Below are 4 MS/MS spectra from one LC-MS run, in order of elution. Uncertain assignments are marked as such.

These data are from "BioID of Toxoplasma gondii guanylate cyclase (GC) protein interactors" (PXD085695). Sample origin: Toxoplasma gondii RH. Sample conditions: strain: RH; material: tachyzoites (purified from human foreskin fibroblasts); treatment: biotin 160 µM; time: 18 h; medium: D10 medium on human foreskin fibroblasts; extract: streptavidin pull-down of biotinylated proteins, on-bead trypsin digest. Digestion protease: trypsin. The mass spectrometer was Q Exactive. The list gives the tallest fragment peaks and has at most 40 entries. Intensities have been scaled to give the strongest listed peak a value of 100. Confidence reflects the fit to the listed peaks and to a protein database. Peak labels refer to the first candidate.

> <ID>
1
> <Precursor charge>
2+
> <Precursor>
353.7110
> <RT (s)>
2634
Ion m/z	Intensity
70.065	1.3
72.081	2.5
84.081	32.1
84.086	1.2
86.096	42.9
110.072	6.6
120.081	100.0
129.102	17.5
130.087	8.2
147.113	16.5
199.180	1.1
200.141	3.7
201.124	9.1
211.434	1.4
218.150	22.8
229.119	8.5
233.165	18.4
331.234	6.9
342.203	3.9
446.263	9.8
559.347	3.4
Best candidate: unidentified
Measured neutral mass: 705.407 Da

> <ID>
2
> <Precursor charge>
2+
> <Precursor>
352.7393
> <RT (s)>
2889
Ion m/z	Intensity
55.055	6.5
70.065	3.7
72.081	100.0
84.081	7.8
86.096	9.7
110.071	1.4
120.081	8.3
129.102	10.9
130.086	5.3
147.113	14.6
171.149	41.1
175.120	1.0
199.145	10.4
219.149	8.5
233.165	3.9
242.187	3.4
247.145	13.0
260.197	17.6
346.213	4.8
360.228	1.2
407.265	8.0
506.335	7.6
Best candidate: not identified
Measured neutral mass: 703.464 Da

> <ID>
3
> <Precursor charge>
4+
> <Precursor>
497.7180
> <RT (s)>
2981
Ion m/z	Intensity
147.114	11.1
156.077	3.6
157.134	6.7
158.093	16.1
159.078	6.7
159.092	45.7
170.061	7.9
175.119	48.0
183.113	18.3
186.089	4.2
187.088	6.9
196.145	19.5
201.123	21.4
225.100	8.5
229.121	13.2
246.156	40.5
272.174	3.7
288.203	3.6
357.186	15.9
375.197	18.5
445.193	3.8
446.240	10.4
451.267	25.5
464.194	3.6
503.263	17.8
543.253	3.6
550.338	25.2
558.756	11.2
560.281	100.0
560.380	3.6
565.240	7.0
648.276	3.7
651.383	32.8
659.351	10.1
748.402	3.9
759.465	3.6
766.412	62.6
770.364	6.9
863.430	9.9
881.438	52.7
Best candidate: no reliable match
Measured neutral mass: 1986.843 Da

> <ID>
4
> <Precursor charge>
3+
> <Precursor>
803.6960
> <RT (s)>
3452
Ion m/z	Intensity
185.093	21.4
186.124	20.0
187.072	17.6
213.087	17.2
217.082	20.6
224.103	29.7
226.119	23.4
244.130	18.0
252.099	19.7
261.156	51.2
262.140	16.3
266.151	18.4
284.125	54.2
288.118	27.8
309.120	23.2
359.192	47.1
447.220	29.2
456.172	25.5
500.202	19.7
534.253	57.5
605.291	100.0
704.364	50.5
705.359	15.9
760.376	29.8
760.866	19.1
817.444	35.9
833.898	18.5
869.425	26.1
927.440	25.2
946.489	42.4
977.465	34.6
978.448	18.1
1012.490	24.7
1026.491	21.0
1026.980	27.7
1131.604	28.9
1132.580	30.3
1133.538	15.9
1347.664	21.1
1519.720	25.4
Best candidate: unassigned
Measured neutral mass: 2408.066 Da